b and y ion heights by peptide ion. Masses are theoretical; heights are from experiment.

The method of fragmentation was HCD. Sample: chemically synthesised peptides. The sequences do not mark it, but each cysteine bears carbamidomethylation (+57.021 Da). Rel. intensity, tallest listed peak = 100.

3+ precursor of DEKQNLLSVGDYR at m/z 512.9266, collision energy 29
peak 175.119 5 (y(1))
peak 245.077 4 (b(2))
peak 305.153 3 (y(5)++)
peak 308.140 4 (b(5)++)
peak 338.182 59 (y(2))
peak 364.682 10 (b(6)++)
peak 453.209 2 (y(3))
peak 501.230 9 (b(4))
peak 510.231 46 (y(4))
peak 609.299 21 (y(5))
peak 615.273 29 (b(5))
peak 696.331 100 (y(6))
peak 728.357 28 (b(6))
peak 809.415 16 (y(7))
peak 841.441 3 (b(7))
peak 928.473 6 (b(8))

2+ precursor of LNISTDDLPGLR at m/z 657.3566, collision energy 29
peak 175.119 1 (y(1))
peak 228.134 46 (b(2))
peak 341.218 10 (b(3))
peak 428.250 8 (b(4))
peak 443.735 1 (y(8)++)
peak 543.793 1 (y(10)++)
peak 886.463 43 (y(8))
peak 973.495 100 (y(9))
peak 1086.579 12 (y(10))

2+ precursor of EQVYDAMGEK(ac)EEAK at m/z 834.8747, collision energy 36
peak 147.113 11 (y(1))
peak 218.150 14 (y(2))
peak 258.108 100 (b(2))
peak 347.193 13 (y(3))
peak 357.177 44 (b(3))
peak 476.235 25 (y(4))
peak 482.226 2 (y(8)++)
peak 597.261 2 (b(10)++)
peak 646.341 33 (y(5))
peak 775.383 9 (y(6))
peak 832.405 63 (y(7))
peak 837.345 4 (b(7))
peak 963.445 34 (y(8))
peak 1034.482 36 (y(9))
peak 1149.509 31 (y(10))
peak 1312.573 28 (y(11))
peak 1411.641 6 (y(12))

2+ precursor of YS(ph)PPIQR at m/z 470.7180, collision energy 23
peak 175.119 7 (y(1))
peak 303.178 3 (y(2))
peak 305.687 100 (y(5)++)
peak 331.069 42 (b(2))
peak 416.262 3 (y(3))
peak 513.314 62 (y(4))
peak 610.367 76 (y(5))
peak 777.365 6 (y(6))

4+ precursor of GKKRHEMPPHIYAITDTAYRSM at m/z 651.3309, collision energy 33
peak 150.058 29 (y(1))
peak 186.124 10 (b(2))
peak 237.090 4 (y(2))
peak 322.176 4 (b(8)+++)
peak 364.673 3 (y(6)++)
peak 368.714 2 (b(6)++)
peak 393.191 9 (y(3))
peak 400.214 30 (b(10)+++)
peak 434.235 9 (b(7)++)
peak 437.908 33 (b(11)+++)
peak 482.761 7 (b(8)++)
peak 492.263 28 (b(12)+++)
peak 515.942 49 (b(13)+++)
peak 531.287 14 (b(9)++)
peak 553.636 2 (b(14)+++)
peak 556.255 48 (y(4))
peak 587.319 9 (b(15)+++)
peak 599.817 100 (b(10)++)
peak 625.661 5 (b(16)+++)
peak 627.292 44 (y(5))
peak 656.359 44 (b(11)++)
peak 659.344 3 (b(17)+++)
peak 728.340 39 (y(6))
peak 737.890 22 (b(12)++)
peak 773.409 61 (b(13)++)
peak 789.411 5 (b(20)+++)
peak 829.951 22 (b(14)++)
peak 843.367 37 (y(7))
peak 867.462 12 (b(7))
peak 880.475 4 (b(15)++)
peak 937.988 10 (b(16)++)
peak 944.414 36 (y(8))
peak 1057.498 9 (y(9))
peak 1128.535 11 (y(10))
peak 1291.599 5 (y(11))

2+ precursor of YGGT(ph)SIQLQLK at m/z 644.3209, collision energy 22
peak 147.113 35 (y(1))
peak 221.092 21 (b(2))
peak 260.197 58 (y(2))
peak 278.114 23 (b(3))
peak 388.255 48 (y(3))
peak 459.128 24 (b(4))
peak 501.340 68 (y(4))
peak 534.278 5 (y(9)++)
peak 546.160 8 (b(5))
peak 562.789 28 (y(10)++)
peak 629.398 100 (y(5))
peak 659.244 19 (b(6))
peak 742.482 46 (y(6))
peak 787.302 22 (b(7))
peak 829.514 77 (y(7))
peak 900.386 14 (b(8))
peak 1010.528 9 (y(8))
peak 1028.445 22 (b(9))
peak 1067.550 19 (y(9))
peak 1124.571 28 (y(10))
peak 1141.529 24 (b(10))

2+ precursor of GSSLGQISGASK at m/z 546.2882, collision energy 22
peak 145.061 3 (b(2))
peak 147.113 3 (y(1))
peak 232.093 6 (b(3))
peak 234.145 9 (y(2))
peak 305.182 2 (y(3))
peak 345.177 13 (b(4))
peak 345.693 2 (y(7)++)
peak 362.203 10 (y(4))
peak 374.203 3 (y(8)++)
peak 402.198 5 (b(5))
peak 430.745 10 (y(9)++)
peak 449.235 27 (y(5))
peak 474.261 29 (y(10)++)
peak 517.777 3 (y(11)++)
peak 530.257 5 (b(6))
peak 562.320 23 (y(6))
peak 643.341 6 (b(7))
peak 690.378 19 (y(7))
peak 730.373 6 (b(8))
peak 747.400 100 (y(8))
peak 858.432 3 (b(10))
peak 860.484 13 (y(9))
peak 945.464 1 (b(11))
peak 947.516 7 (y(10))

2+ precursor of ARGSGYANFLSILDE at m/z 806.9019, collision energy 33
peak 148.060 47 (y(1))
peak 228.146 4 (b(2))
peak 263.087 91 (y(2))
peak 376.171 41 (y(3))
peak 389.186 26 (b(8)++)
peak 462.720 67 (b(9)++)
peak 489.255 10 (y(4))
peak 519.262 12 (b(10)++)
peak 562.778 29 (b(11)++)
peak 576.288 4 (y(5))
peak 592.284 27 (b(6))
peak 619.320 5 (b(12)++)
peak 663.321 38 (b(7))
peak 777.364 100 (b(8))
peak 924.432 82 (b(9))
peak 1037.516 68 (b(10))
peak 1124.548 71 (b(11))
peak 1237.632 71 (b(12))
peak 1350.716 17 (b(13))
peak 1465.743 5 (b(14))

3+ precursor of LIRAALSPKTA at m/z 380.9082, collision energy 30
peak 191.103 13 (y(2))
peak 208.629 19 (y(4)++)
peak 227.175 2 (b(2))
peak 227.660 3 (b(4)++)
peak 252.145 8 (y(5)++)
peak 263.179 5 (b(5)++)
peak 319.198 25 (y(3))
peak 363.237 3 (b(7)++)
peak 383.277 12 (b(3))
peak 416.250 61 (y(4))
peak 454.314 13 (b(4))
peak 457.775 5 (y(9)++)
peak 503.282 28 (y(5))
peak 514.317 13 (y(10)++)
peak 525.351 100 (b(5))
peak 616.366 4 (y(6))
peak 638.435 41 (b(6))
peak 725.467 6 (b(7))

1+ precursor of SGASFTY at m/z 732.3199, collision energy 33
peak 145.061 49 (b(2))
peak 182.081 28 (y(1))
peak 216.098 100 (b(3))
peak 283.129 100 (y(2))
peak 303.130 74 (b(4))
peak 430.197 11 (y(3))
peak 450.198 27 (b(5))
peak 551.246 18 (b(6))